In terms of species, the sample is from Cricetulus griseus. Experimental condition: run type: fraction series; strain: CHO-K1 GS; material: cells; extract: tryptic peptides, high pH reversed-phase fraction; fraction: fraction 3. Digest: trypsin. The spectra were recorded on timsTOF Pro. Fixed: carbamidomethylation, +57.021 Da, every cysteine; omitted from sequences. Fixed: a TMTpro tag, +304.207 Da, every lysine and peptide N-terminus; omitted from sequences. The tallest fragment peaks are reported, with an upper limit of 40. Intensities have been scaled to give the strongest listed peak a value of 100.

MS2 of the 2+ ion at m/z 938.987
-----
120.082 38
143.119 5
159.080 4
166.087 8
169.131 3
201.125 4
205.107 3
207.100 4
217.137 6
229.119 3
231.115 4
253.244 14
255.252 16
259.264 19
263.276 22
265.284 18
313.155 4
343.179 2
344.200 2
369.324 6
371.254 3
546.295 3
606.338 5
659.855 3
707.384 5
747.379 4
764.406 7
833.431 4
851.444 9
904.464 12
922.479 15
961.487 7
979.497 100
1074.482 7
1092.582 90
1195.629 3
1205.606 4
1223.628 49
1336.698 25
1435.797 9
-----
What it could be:
* VSDTGSAGLMLVEFF, 0.99
PTMs: only the fixed ones
Chemical formula: C79[13C]7H134N16[15N]2O26S
Calculated mass: 1875.9613 Da
Explained intensity: 73%
Bond coverage: 12 of 14
Measured neutral mass: 1875.959 Da
Stretches of unproven order: V1-D3
Matched peaks: 979.497 b8, 1092.582 b9, 1223.628 b10, 120.082 F immonium, 1336.698 b11, 922.479 b7, 904.464 b7-18, 851.444 b6, 1435.797 b12, 166.087 y1, 764.406 b5, 961.487 b8-18, 707.384 b4, 606.338 b3, 833.431 b6-18, 313.155 y2, 1205.606 b10-18, 201.125 VE-28 internal, 229.119 VE internal, 1195.629 a10, 344.200 MLV internal